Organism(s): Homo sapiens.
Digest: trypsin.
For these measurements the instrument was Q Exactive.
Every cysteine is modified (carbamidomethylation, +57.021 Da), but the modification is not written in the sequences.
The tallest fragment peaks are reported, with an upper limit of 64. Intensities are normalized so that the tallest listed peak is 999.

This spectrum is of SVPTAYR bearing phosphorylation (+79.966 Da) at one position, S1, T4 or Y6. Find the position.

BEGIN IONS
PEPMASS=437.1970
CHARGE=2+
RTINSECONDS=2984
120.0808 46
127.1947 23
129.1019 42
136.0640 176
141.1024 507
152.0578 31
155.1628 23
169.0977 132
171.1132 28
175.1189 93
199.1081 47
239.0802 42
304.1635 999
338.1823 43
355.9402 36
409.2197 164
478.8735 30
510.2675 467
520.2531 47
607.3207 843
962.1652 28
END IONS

Ion(s) y5++ at 304.1635, y4 at 510.2675 and y5 at 607.3207: match for S1, no match for T4. S1, not Y6, is consistent with y5++ at 304.1635, y4 at 510.2675 and y5 at 607.3207. The peptide is S(+79.97)VPTAYR, with the modification on S1.

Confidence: secure
Interpreted peaks:
  169.0977 b2-H3PO4
  171.1132 int PT-CO
  175.1189 y1
  199.1081 int PT
  239.0802 a2
  304.1635 y5++
  338.1823 y2
  409.2197 y3
  510.2675 y4
  607.3207 y5